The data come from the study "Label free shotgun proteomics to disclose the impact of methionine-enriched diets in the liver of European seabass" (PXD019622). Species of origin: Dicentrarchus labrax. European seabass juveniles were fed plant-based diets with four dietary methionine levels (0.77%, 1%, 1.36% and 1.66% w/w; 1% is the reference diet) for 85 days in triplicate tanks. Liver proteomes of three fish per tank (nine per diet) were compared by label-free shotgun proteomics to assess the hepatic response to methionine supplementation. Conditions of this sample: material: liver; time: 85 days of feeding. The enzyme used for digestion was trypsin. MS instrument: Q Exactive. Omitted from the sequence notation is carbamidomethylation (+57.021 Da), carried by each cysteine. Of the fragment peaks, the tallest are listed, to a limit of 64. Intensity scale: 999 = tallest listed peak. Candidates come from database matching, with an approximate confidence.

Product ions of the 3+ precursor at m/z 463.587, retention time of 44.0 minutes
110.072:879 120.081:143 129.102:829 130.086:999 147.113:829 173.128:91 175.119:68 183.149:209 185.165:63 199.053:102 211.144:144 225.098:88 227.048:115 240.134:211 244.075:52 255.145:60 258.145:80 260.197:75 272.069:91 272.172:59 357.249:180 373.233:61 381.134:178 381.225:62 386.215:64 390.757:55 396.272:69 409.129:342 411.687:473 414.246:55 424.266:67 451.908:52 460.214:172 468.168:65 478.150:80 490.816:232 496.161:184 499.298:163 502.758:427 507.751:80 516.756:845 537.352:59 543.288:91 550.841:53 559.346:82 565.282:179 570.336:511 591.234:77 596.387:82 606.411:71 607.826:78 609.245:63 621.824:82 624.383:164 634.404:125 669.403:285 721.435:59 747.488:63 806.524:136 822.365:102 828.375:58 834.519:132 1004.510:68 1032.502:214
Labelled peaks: 147.113 is y1, 260.197 is y2, 357.249 is y3, 390.757 is y7 2+, 490.816 is y9 2+, 559.346 is y10 2+, 373.233 is y10 3+, 272.069 is b2, 409.129 is b3, 496.161 is b4, 609.245 is b5, 822.365 is b7, 411.687 is b7 2+, 460.214 is b8 2+, 1032.502 is b9, 516.756 is b9 2+, 565.282 is b10 2+, 621.824 is b11 2+, 129.102 is y1-H2O, 130.086 is y1-NH3, 478.150 is b4-H2O, 591.234 is b5-H2O, 507.751 is b9-H2O 2+, 244.075 is a2, 381.134 is a3, 468.168 is a4, 1004.510 is a9, 183.149 is PL-CO internal, 211.144 is PL internal, 225.098 is HS internal, 240.134 is SLG-H2O internal, 258.145 is SLG internal, 414.246 is SLGR internal, 424.266 is LGRP internal, 110.072 is Imm-H
Best match: CQ(-nh3)HSLGRPLPLK [medium, 75%] / other [very low, 25%]
Neutral mass: 1387.739 Da